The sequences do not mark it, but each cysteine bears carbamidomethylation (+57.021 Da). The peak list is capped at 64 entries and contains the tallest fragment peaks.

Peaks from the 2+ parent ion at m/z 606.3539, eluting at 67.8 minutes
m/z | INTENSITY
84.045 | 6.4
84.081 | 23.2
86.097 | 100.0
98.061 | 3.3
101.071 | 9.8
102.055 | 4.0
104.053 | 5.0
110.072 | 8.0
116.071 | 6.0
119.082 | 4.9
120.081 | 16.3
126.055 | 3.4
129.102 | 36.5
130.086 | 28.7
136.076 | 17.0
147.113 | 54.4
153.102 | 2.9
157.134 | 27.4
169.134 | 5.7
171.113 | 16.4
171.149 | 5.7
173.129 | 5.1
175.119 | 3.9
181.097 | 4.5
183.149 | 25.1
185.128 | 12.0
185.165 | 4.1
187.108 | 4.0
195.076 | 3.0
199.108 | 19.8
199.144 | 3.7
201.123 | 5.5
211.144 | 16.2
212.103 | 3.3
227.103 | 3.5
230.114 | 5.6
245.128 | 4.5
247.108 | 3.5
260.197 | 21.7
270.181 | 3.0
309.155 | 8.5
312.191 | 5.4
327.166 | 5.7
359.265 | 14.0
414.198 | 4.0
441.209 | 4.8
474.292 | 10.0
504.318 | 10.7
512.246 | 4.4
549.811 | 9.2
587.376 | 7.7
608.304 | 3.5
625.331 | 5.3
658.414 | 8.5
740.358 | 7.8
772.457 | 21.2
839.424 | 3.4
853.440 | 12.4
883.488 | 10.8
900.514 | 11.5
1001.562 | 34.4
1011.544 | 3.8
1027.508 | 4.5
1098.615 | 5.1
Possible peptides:
* LPTQNALDVLK: very strong, 99%
PTMs: none
Share of listed intensity explained: 79%
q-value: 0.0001
Stretches of unproven order: none
Fragment annotation: 84.05 -> immonium Q-NH3, 84.08 -> immonium K-NH3, 86.10 -> immonium L/I, 101.07 -> immonium Q, 129.10 -> y1-H2O, 130.09 -> y1-NH3, 147.11 -> y1, 157.13 -> int. AL-CO, 171.11 -> int. PT-CO, 181.10 -> int. PT-H2O, 183.15 -> a2, 185.13 -> int. AL, 199.11 -> int. PT, 211.14 -> b2, 212.10 -> int. TQ-H2O, 230.11 -> int. TQ, 260.20 -> y2, 309.16 -> int. PTQ-H2O, 312.19 -> b3, 327.17 -> int. PTQ, 359.27 -> y3, 414.20 -> int. NALD, 441.21 -> int. PTQN, 474.29 -> y4, 512.25 -> int. PTQNA, 549.81 -> y10^2, 587.38 -> y5, 608.30 -> b6-NH3, 625.33 -> b6, 658.41 -> y6, 772.46 -> y7, 853.44 -> b8, 883.49 -> y8-NH3, 900.51 -> y8, 1001.56 -> y9, 1098.62 -> y10

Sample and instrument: Protein digestion was performed with trypsin. Mass spectrometer: Q Exactive.